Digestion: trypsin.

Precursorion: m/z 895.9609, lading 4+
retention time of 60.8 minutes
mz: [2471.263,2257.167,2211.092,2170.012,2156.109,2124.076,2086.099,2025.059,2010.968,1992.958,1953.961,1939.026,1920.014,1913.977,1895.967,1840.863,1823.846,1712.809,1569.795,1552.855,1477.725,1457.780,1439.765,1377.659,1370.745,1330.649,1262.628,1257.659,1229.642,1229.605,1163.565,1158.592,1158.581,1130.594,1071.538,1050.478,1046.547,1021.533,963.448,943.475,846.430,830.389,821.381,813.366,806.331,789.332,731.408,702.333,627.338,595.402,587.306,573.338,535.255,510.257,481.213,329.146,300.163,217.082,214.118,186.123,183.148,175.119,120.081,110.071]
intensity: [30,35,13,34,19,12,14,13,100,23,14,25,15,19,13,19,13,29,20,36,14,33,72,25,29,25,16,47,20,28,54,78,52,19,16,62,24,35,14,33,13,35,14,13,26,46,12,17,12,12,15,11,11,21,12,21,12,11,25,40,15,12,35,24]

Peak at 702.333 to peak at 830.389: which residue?
The peaks are 128.056 apart, matching glutamine (Q) with residue mass 128.059.

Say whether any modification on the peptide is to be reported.
No.

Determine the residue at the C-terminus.
Arginine [R].

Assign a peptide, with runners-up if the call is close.
PLSLSHGSIEHVLSIPTTSFFTASQLQDQFHR (0.95)

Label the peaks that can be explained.
175.119 (y1), 587.306 (y4), 702.333 (y5), 830.389 (y6), 943.475 (y7), 1071.538 (y8), 1229.605 (y10), 1330.649 (y11), 1477.725 (y12), 2010.968 (y17), 2211.092 (y19), 1021.533 (b10), 1158.592 (b11), 1257.659 (b12), 1370.745 (b13), 1457.780 (b14), 813.366 (y6-NH3), 1992.958 (y17-H2O), 1439.765 (b14-H2O), 1552.855 (b15-H2O), 1939.026 (b19-H2O), 2086.099 (b20-H2O), 183.148 (a2), 1130.594 (a11), 110.071 (immonium H), 120.081 (immonium F)